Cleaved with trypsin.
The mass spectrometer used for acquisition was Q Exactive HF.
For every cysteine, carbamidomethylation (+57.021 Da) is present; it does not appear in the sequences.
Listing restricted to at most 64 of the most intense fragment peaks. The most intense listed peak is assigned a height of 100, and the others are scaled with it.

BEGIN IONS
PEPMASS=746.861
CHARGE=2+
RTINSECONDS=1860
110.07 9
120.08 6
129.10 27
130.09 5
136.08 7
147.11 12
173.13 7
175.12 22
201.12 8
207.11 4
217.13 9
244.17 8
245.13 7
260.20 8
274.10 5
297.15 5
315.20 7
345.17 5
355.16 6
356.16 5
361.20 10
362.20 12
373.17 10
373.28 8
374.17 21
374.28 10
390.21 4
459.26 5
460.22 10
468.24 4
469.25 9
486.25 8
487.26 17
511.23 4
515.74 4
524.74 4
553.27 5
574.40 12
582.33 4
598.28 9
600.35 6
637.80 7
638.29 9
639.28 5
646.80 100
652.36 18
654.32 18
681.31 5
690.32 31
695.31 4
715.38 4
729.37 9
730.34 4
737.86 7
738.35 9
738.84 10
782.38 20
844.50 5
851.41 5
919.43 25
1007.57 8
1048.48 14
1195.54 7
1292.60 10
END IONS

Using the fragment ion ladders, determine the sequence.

Taking the precursor at m/z 746.861 with its charge of 2+, we get a neutral mass of 1491.707 Da.

y series | from C-terminus | start H2O + H+ (19.018):
y1 175.12: +156.10 = R
y3 390.21: +215.09 = possibly N + T, or Q + S (order not shown)
y4 553.27: +163.06 = Y
y5 654.32: +101.05 = T
y6 782.38: +128.06 = Q
y7 919.43: +137.05 = H
y8 1048.48: +129.05 = E
y9 1195.54: +147.06 = F
y10 1292.60: +97.06 = P
Delta mass, final y ion to intact peptide (MH+): 200.11 = possibly L/I + S, or T + V (order not shown)

Combined: {200.11}PFEHQTY{215.09}R. These steps give only the mass of each gap.

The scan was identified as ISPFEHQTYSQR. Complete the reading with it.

200.11 = IS (calculated 200.116)
215.09 = SQ (calculated 215.091)
Total: 1491.711 Da calculated, 1491.707 Da from the precursor.

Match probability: 0.99
Peak identities: 110.07: Imm-H; 120.08: Imm-F; 136.08: Imm-Y; 173.13: a2; 175.12: y1; 201.12: b2; 217.13: int. PF-CO; 245.13: int. PF; 356.16: int. PFE-H2O; 374.17: int. PFE; 390.21: y3; 460.22: y7^2; 511.23: int. PFEH; 515.74: y8-H2O^2; 524.74: y8^2; 553.27: y4; 598.28: y9^2; 637.80: y10-H2O^2; 638.29: y10-NH3^2; 639.28: int. PFEHQ; 646.80: y10^2; 654.32: y5; 681.31: y11-H2O^2; 690.32: y11^2; 737.86: parent-H2O^2; 738.35: parent-H2O^2 13C; 782.38: y6; 919.43: y7; 1048.48: y8; 1195.54: y9; 1292.60: y10